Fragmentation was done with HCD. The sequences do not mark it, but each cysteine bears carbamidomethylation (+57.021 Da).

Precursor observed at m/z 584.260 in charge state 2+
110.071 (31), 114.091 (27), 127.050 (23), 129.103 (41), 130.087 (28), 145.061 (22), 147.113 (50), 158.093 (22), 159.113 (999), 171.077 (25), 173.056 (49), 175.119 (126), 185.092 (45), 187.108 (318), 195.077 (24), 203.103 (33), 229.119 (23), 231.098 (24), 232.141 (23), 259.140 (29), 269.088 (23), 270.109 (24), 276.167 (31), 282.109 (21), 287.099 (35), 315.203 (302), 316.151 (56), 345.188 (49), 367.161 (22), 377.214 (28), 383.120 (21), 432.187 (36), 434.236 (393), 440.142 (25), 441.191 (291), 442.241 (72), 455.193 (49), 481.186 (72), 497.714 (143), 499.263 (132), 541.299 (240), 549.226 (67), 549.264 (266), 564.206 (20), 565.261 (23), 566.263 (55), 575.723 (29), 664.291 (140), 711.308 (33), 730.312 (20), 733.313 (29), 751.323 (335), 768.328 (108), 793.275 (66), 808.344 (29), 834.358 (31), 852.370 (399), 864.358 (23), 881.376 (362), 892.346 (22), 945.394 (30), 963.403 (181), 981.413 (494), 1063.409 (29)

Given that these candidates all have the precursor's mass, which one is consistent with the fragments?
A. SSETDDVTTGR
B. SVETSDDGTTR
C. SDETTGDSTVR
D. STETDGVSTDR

B, namely SVETSDDGTTR.

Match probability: 99%
Ion assignments: 159.113: a2, 981.413: y9, 852.370: y8, 434.236: y4, 751.323: y7, 187.108: b2, 549.264: y5, 963.403: y9-H2O, 664.291: y6, 175.119: y1, 316.151: b3, 173.056: internal DG, 185.092: internal TT-H2O, 203.103: internal TT, 276.167: y2, 834.358: y8-H2O, 733.313: y7-H2O, 259.140: y2-NH3, 377.214: y3, 231.098: internal ET, 229.119: internal VE, 158.093: y1-NH3, 367.161: y7-H2O(2+), 145.061: internal DG-CO